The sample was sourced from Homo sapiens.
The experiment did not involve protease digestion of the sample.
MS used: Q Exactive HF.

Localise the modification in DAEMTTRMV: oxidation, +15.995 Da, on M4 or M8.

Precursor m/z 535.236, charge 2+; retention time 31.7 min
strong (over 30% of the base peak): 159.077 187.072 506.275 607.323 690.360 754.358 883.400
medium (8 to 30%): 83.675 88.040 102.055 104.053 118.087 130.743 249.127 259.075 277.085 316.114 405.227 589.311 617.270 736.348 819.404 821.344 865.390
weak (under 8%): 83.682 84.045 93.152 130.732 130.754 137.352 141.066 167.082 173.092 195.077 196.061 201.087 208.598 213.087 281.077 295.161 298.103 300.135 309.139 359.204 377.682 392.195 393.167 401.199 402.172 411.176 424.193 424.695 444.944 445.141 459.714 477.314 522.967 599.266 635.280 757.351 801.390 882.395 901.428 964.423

Judged by y(3) at 405.227, y(4) at 506.275 and y(5) at 607.323, the fit is to M4 and not to M8. The location is M4: DAEM[+15.9949]TTRMV.

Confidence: 99%
Ions assigned:
84.045	imm(E-H2O)
88.040	a(1)
102.055	imm(E)
104.053	imm(M)
118.087	y(1)
159.077	a(2)
173.092	int AE-CO
187.072	b(2)
201.087	int AE
249.127	y(2)
259.075	int EM[+15.9949]-H2O
277.085	int EM[+15.9949]
295.161	y(5)-H2O 2+
298.103	b(3)-H2O
316.114	b(3)
359.204	int TTR
377.682	y(6) 2+
402.172	b(7)-H2O 2+
405.227	y(3)
411.176	b(7) 2+
445.141	b(4)-H2O
506.275	y(4)
589.311	y(5)-H2O
607.323	y(5)
690.360	y(6)-CH4SO
736.348	y(6)-H2O
754.358	y(6)
757.351	b(7)-CH4SO
819.404	y(7)-CH4SO
821.344	b(7)
865.390	y(7)-H2O
883.400	y(7)